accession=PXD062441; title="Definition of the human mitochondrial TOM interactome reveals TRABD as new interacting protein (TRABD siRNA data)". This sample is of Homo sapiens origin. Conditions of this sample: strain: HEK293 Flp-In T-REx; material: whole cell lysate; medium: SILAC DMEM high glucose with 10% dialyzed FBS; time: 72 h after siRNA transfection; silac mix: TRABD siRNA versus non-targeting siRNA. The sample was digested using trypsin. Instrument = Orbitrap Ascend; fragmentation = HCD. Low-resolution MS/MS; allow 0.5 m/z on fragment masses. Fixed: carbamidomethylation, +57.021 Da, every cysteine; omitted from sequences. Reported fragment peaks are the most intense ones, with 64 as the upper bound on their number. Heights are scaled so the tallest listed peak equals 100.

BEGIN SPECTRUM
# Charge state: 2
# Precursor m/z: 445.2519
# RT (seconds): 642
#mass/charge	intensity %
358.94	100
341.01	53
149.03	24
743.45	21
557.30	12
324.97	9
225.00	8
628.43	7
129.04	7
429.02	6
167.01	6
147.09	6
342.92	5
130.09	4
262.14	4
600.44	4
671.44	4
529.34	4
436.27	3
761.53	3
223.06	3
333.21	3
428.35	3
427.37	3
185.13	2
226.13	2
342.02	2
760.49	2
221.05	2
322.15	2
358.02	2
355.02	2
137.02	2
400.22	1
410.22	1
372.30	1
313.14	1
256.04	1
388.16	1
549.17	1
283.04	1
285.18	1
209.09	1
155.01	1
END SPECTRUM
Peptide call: LINSSLDK, toss-up / SKDLLADK, long shot
More than one sequence is compatible with the scan.
Assignments under the best match:
147.09 y1
262.14 y2
428.35 b4
628.43 b6
743.45 b7
129.04 y1-H2O
600.44 a6
436.27 prec-H2O 2+